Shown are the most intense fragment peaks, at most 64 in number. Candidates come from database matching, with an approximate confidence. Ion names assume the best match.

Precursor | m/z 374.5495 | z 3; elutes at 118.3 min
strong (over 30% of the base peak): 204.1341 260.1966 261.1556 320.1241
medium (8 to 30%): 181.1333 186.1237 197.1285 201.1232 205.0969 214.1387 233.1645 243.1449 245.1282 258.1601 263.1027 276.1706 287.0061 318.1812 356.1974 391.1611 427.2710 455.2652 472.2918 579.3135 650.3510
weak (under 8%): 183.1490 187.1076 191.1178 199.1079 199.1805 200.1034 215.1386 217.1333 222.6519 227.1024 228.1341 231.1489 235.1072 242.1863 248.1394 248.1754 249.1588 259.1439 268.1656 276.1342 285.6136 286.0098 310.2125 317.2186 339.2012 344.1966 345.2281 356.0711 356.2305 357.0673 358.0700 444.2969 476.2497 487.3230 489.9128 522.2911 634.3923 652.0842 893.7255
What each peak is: b4-NH3 2+ = 228.1341, y2-H2O = 242.1863, a2 = 248.1754, b2-H2O = 258.1601, b2-NH3 = 259.1439, y2 = 260.1966, internal-PVA = 268.1656, internal-AGF = 276.1342, b2 = 276.1706, internal-GFD = 320.1241, internal-FPV = 344.1966, a3 = 345.2281, b3-NH3 = 356.1974, internal-AGFD = 391.1611, a4 = 444.2969, b4-NH3 = 455.2652, b4 = 472.2918, y4 = 522.2911, y5 = 579.3135, y6 = 650.3510
Peptide call: KFPVAGFDIK (high)
Modified residues: none
Elemental formula: C55H84N12O13
Calculated monoisotopic mass: 1120.6281 Da
Precursor mass error: -1.3 ppm
Share of listed intensity explained: 33%
Bonds covered: 5 of 9
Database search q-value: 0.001
Taxon: Chlorobaculum tepidum
Observed mass: 1120.627 Da
Residues the ladder does not order: K1-F2, P3-V4, F7-D8, I9-K10

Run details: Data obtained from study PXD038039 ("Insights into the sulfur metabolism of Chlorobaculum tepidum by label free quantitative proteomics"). In terms of species, the sample is from Chlorobaculum tepidum TLS. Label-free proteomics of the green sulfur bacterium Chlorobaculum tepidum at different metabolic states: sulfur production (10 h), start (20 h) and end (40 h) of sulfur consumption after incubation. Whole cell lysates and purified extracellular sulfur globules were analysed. Sample conditions: material: whole cell lysate; time: 40 hours post incubation. Proteins were subjected to digestion with trypsin. Fragmentation mode: HCD.